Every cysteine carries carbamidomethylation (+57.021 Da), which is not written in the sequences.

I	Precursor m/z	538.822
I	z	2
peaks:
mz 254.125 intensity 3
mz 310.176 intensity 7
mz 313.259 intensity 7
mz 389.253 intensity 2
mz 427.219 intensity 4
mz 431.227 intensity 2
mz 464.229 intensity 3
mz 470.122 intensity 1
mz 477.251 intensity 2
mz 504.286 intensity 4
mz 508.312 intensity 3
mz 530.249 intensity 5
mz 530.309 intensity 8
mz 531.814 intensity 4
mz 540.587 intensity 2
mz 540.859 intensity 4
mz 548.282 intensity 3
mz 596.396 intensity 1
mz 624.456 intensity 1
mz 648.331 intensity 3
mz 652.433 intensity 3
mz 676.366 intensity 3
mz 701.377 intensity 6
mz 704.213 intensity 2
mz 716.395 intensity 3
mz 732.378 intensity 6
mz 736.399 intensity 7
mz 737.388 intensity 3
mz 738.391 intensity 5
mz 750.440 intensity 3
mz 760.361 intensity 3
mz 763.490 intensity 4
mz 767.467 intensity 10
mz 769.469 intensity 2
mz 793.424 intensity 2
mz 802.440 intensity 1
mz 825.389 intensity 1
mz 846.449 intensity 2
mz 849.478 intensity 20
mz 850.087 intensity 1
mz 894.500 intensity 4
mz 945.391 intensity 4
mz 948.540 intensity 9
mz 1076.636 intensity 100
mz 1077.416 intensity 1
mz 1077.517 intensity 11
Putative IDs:
#1 KVIPK[+86.0368]DYK (prob. 90%)
Theoretical neutral mass: 1075.6277 Da; Bonds covered: 5 of 7; Observed mass: 1075.629 Da; Order taken from the database: P4-K5, Y7-K8
Peaks accounted for: 310.176 y2, 736.399 y5, 849.478 y6, 948.540 y7, 652.433 b5, 767.467 b6, 750.440 b6-NH3, 313.259 a3, 530.309 precursor-NH3 2+, 1076.636 precursor, 427.219 int. PK[+86.0368]D

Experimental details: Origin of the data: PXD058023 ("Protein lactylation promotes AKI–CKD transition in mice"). Organism of origin: Mus musculus. Sample details: material: kidney. Digestion of the proteins employed trypsin. Analysis was carried out on timsTOF Pro. Multiply charged fragments may be listed at their singly charged m/z, since the data were charge-deconvoluted.